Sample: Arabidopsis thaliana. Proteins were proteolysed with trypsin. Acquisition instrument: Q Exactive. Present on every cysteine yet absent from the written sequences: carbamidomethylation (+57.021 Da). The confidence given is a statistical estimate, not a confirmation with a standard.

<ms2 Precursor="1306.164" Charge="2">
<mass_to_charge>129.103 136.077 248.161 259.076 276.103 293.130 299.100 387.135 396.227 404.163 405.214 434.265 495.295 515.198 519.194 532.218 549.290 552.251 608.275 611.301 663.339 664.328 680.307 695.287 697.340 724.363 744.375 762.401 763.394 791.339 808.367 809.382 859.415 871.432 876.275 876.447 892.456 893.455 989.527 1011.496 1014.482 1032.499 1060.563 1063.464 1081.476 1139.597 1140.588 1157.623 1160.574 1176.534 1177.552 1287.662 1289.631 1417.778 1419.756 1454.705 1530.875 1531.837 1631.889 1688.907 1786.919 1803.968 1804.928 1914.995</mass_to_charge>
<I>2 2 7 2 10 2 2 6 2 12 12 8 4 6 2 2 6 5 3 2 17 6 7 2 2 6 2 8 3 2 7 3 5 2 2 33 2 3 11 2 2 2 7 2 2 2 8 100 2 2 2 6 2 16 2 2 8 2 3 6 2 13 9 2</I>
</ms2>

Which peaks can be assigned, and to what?
248.161 [y2 +TK], 434.265 [y4 +SV], 549.290 [y5 +D], 663.339 [y6 +N], 762.401 [y7 +V], 876.447 [y8 +N], 989.527 [y9 +I], 1060.563 [y10 +A], 1157.623 [y11 +P], 1417.778 [y13 +LF], 1530.875 [y14 +L], 1631.889 [y15 +T], 1688.907 [y16 +G], 1803.968 [y17 +N(+0.98)], 405.214 [b3 +LYQ], 552.251 [b4 +M(+15.99)], 680.307 [b5 +Q], 808.367 [b6 +Q], 1081.476 [b9 +N(+0.98)GT], 1454.705 [b12 +LLF], 129.103 [y1-H2O], 859.415 [y8-NH3], 1139.597 [y11-H2O], 1140.588 [y11-NH3], 1287.662 [y12-NH3], 1786.919 [y17-NH3], 1914.995 [y18-NH3], 744.375 [b6-CH4SO], 791.339 [b6-NH3], 1063.464 [b9-H2O], 1176.534 [b10-H2O], 1289.631 [b11-H2O], 276.103 [QM(+15.99) internal], 396.227 [PAIN internal], 404.163 [QM(+15.99)Q internal], 495.295 [PAINV internal], 532.218 [QM(+15.99)QQ internal], 136.077 [Y immonium]

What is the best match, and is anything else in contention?
- LYQM(+15.99)QQN(+0.98)GTLLFPAINVNDSVTK [98%]

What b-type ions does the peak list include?
b3, b4, b5, b6, b9 and b12.

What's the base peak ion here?
That peak, m/z 1157.623, is y11: the last 11 residues (PAINVNDSVTK), charge 1+.